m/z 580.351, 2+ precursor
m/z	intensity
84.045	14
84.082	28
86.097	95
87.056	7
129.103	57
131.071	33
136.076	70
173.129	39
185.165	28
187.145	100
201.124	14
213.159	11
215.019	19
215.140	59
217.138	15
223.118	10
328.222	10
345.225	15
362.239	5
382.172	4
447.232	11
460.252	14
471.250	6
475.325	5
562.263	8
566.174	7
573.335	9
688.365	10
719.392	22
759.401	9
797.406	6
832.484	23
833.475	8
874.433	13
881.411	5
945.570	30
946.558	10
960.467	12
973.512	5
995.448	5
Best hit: TIIIDEIKSK
Confidence: very strong
Modified residues: none | Calculated mass: 1158.6860 Da | Bond coverage: 5 of 9 | Protein: Merozoite surface protein MSA180 (PF3D7_1014100, Q8IJQ4) | Residues: 765-774 | Neutral mass: 1158.687 Da | Order not fixed by the main ion series: T1-I2, D5-E6, K8-K10
Fragment ions: [(362.239, "y3"), (475.325, "y4"), (719.392, "y6"), (832.484, "y7"), (945.570, "y8"), (215.140, "b2"), (328.222, "b3"), (129.103, "y1-H2O"), (187.145, "a2"), (84.045, "imm E-H2O"), (84.082, "imm K-NH3"), (86.097, "imm L/I")]

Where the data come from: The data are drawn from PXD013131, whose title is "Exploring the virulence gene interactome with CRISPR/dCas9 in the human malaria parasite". Organism of origin: Plasmodium falciparum 3D7. Conditions of this sample: strain: 3D7. The peptides result from digestion with trypsin. Peptides were fragmented with HCD and the spectra were recorded on Q Exactive HF-X.